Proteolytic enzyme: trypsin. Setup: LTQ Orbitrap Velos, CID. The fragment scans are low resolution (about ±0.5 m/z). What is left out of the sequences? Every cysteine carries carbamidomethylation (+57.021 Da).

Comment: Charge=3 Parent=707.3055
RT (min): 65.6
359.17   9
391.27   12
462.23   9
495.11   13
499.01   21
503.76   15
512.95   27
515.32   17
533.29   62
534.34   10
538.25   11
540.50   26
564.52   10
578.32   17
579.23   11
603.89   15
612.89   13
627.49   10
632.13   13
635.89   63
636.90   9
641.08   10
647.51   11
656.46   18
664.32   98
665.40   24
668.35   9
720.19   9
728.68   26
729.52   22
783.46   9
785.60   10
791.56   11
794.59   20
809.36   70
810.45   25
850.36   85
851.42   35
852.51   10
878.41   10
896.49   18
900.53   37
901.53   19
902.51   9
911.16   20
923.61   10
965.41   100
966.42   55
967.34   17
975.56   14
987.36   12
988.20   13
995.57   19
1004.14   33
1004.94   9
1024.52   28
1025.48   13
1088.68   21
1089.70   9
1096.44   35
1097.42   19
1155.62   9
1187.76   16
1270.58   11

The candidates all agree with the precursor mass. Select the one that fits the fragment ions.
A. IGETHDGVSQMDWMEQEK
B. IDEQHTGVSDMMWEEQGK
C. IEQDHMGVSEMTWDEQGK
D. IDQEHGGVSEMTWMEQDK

IGETHDGVSQMDWMEQEK, option A. Tally of matched b and y ions: 23 for A, 4 for B, 3 for C and 5 for D.

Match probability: 99%
Peak annotations: 533.29 -> y4, 664.32 -> y5, 850.36 -> y6, 965.41 -> y7, 1096.44 -> y8, 612.89 -> y9^2+, 656.46 -> y10^2+, 911.16 -> y15^2+, 975.56 -> y16^2+, 1004.14 -> y17^2+, 538.25 -> b5, 809.36 -> b8, 896.49 -> b9, 1024.52 -> b10, 512.95 -> b10^2+, 1155.62 -> b11, 578.32 -> b11^2+, 1270.58 -> b12, 635.89 -> b12^2+, 794.59 -> b14^2+, 987.36 -> b17^2+, 878.41 -> b9-18, 503.76 -> b10-18^2+, 534.34 -> y4 M+1, 665.40 -> y5 M+1, 810.45 -> b8 M+1, 851.42 -> y6 M+1, 966.42 -> y7 M+1, 1025.48 -> b10 M+1, 1097.42 -> y8 M+1